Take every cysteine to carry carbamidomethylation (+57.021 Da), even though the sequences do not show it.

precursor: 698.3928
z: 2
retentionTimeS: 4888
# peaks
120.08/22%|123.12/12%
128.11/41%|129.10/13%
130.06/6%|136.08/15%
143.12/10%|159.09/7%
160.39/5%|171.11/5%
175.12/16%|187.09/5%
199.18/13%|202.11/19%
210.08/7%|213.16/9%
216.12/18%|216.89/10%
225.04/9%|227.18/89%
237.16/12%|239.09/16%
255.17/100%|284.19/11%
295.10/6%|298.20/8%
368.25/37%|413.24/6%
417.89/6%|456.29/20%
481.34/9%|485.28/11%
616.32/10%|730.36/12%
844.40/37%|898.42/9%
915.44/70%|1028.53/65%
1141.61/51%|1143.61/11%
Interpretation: [Acetyl]-LVILANNCPALR, likely, 80%
Observed mass: 1394.771 Da
Matched peaks: 175.12 y1, 456.29 y4, 616.32 y5, 730.36 y6, 844.40 y7, 915.44 y8, 1028.53 y9, 1141.61 y10, 255.17 b2, 368.25 b3, 481.34 b4, 898.42 y8-17, 237.16 b2-18, 128.11 a1, 227.18 a2, 213.16 internal VI

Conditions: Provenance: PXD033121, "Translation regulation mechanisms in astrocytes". Organism: Mus musculus. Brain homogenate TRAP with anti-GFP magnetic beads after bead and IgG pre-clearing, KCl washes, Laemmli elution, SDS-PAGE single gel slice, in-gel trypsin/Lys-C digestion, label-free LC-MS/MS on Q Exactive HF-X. Digest: trypsin. Fragmentation | HCD.